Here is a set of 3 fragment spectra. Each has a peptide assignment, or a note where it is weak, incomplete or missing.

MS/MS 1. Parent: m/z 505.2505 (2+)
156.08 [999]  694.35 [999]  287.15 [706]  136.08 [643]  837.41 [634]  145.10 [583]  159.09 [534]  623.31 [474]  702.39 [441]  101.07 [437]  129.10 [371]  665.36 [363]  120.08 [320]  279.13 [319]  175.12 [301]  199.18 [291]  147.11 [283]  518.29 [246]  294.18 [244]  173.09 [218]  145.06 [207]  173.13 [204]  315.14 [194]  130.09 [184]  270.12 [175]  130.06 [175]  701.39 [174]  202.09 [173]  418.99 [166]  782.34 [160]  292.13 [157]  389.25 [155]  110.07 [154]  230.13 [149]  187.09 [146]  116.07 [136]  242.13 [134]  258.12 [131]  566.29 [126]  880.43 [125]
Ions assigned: F immonium at 120.08 | a2 at 145.10 | b2 at 173.09 | y1 at 175.12 | y3 at 389.25 | y4 at 518.29 | y5 at 665.36 | y6 at 837.41
Leading candidate: TAD(cam)FETIR
Assignment confidence: 0.90
PTMs: carbamidomethylation on D3 | Theoretical neutral mass: 1008.4876 Da | Protein's organism: Dictyostelium discoideum | Neutral mass: 1008.486 Da | Order not shown by the fragments: T1-A2, T6-I7

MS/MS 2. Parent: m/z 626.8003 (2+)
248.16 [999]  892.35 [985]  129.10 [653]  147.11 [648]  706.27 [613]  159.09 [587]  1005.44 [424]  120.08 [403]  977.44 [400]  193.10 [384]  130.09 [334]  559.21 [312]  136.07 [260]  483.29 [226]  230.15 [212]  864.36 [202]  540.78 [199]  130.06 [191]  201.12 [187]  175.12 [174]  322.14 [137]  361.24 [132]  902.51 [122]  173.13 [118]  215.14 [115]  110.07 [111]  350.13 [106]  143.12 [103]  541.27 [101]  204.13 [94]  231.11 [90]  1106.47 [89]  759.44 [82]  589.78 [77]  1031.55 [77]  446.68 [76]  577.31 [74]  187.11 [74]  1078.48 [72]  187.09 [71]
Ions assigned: F immonium at 120.08 | y1-H2O at 129.10 | y1-NH3 at 130.09 | y1 at 147.11 | W immonium at 159.09 | internal-IT at 215.14 | y2-H2O at 230.15 | y2 at 248.16 | y3 at 361.24 | b6++ at 446.68 | y8++ at 540.78 | b4 at 559.21 | b5 at 706.27 | a6 at 864.36 | b6 at 892.35 | a7 at 977.44 | b7 at 1005.44 | a8 at 1078.48 | b8 at 1106.47
Leading candidate: D(cam)RDDFWITK
Assignment confidence: 0.65
Next best: (cam)-DRDDFWITK 0.15
Too few site-determining ions to place the modification firmly.
Neutral mass: 1251.586 Da

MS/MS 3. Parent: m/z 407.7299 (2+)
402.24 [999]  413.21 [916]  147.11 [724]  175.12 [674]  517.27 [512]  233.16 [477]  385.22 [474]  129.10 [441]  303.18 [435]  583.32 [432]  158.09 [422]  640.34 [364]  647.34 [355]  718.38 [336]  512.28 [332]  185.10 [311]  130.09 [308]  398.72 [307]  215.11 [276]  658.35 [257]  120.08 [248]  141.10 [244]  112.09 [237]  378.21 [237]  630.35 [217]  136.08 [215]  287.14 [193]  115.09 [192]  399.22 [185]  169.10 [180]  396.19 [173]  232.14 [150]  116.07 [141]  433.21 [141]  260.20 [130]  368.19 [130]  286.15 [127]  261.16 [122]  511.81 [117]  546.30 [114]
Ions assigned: R-NH3 immonium at 112.09 | y1-NH3 at 158.09 | y1 at 175.12 | b1 at 185.10 | y2-NH3 at 215.11 | y2 at 232.14 | y3-NH3 at 286.15 | y3 at 303.18 | a3 at 385.22 | b3-NH3 at 396.19 | p-H2O++ at 398.72 | p-NH3++ at 399.22 | y4 at 402.24 | b3 at 413.21 | b4 at 512.28 | y5 at 517.27 | b5 at 583.32 | y6 at 630.35 | b6 at 640.34
Leading candidate: (fo)-RLDVAGR
Assignment confidence: 0.90
PTMs: formylation on the N-terminus | Theoretical neutral mass: 813.4457 Da | Protein's organism: Dictyostelium discoideum | Neutral mass: 813.445 Da | Order not shown by the fragments: none

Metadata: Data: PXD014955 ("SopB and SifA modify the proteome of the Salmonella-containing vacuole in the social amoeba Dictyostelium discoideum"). Species in the dataset: Dictyostelium discoideum and Salmonella enterica subsp. enterica serovar Typhimurium str. 14028S. Digest: trypsin. For these measurements the instrument was Q Exactive and fragmentation was done by HCD.